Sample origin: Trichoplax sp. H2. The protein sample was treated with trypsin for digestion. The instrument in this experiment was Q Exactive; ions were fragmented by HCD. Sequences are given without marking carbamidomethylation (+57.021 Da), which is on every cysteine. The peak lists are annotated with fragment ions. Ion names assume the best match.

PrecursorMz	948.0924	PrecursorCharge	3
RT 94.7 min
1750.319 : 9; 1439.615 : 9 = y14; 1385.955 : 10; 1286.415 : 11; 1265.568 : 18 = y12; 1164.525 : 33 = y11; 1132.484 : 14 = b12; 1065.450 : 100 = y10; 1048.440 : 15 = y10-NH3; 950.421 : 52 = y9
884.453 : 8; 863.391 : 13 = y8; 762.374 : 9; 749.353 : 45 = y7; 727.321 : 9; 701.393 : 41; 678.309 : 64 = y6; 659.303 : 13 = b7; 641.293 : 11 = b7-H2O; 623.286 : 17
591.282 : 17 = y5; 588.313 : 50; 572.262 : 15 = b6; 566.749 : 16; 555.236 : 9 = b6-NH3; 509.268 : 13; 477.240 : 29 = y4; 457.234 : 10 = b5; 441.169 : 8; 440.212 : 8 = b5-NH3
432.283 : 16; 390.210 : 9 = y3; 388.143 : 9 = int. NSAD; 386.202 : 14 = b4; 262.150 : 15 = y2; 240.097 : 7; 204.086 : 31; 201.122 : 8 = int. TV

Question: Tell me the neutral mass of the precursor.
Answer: Using (m/z − 1.00728) × 3, the mass is 2841.255 Da.

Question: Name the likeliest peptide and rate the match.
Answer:
  LANSADSSSGNQLASSSTVDSNASNSQSR | 99%

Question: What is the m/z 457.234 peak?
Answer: Peak at m/z 457.234, assigned b5: the first 5 residues (LANSA), charge 1+.

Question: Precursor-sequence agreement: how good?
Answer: Since the calculated m/z is 948.0942, the error works out to -1.9 ppm.

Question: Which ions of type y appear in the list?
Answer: y2, y3, y4, y5, y6, y7, y8, y9, y10, y11, y12 and y14.

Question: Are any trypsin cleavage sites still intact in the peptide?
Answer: Zero missed sites.